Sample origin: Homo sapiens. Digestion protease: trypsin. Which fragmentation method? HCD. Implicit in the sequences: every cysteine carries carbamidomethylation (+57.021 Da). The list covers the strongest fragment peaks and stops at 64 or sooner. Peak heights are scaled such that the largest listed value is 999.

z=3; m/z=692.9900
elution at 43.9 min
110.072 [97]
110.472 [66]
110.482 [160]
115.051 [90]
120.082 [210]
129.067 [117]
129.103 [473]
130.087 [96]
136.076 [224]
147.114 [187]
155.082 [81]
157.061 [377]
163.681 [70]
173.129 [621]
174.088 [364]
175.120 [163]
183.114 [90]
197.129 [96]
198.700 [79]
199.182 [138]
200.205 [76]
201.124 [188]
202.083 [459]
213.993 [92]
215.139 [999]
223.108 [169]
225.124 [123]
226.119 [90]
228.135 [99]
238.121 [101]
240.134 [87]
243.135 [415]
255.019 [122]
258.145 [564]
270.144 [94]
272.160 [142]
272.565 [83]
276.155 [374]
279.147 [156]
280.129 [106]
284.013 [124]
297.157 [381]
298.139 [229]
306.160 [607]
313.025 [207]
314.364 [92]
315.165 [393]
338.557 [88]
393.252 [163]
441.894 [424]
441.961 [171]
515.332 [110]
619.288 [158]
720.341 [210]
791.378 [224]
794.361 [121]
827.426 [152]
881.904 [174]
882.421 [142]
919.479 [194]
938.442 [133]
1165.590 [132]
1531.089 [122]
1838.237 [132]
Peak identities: 258.145 y2-18; 129.103 y1-18; 202.083 b2; 315.165 b3; 297.157 b3-18; 276.155 y2; 174.088 a2; 298.139 b3-17; 791.378 y7; 136.076 imm(Y); 720.341 y6; 120.082 imm(F); 919.479 y8; 147.114 y1; 881.904 y15(2+); 619.288 y5; 272.160 internal ATV; 938.442 y16(2+); 130.087 y1-17
Proposed sequence: NSLESYAFN[Deamidated]MKATVEDEK
Assignment confidence: 0.90
Modified residues: deamidation on N9; Formula: C89H137N21O34S; Monoisotopic mass: 2075.9358 Da; Precursor error: +6.0 ppm; Share of listed intensity explained: 39%; Backbone bonds with an ion: 8 of 17; Source protein: Heat shock cognate 71 kDa protein (HSPA8, P11142); Position in protein: 540-557; Organism: Homo sapiens